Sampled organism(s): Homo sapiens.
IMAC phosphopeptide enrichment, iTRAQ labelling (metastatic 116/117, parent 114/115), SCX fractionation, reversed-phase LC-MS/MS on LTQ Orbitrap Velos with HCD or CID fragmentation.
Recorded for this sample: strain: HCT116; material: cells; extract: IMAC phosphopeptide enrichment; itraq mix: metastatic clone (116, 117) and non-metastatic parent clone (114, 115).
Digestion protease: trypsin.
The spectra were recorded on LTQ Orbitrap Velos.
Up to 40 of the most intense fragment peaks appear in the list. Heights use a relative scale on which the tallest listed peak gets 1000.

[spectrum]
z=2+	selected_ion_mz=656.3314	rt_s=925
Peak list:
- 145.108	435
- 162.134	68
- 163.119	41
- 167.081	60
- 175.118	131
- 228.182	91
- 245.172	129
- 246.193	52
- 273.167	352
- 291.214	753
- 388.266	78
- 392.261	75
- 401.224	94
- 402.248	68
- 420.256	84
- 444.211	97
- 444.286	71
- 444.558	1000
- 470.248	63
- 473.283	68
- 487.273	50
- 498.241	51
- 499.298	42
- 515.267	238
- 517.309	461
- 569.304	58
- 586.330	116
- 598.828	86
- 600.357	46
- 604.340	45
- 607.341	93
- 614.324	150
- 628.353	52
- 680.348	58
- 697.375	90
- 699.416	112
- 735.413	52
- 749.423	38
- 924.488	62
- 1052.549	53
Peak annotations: tag ion (145.108), a1 (245.172), b1 (273.167), y1 (291.214), b2 (401.224), y2-18 (402.248), y2 (420.256), a3 (487.273), b3-17 (498.241), y3-18 (499.298), b3 (515.267), y3 (517.309), y4-98 (586.330), a4 (600.357), precursor-98(2+) (607.341), b4 (628.353), b5-98 (697.375), y5-98 (699.416)
Proposed sequence: [+144.1021]-QQNLS[+79.9663]PEK[+144.1021] - high
Elemental formula: C47[13C]6H91N14[15N]2O20P
Error: +0.6 ppm
Matched intensity: 57%
Protein match: Nuclear prelamin A recognition factor (NARF, Q9UHQ1)
Neutral mass: 1310.648 Da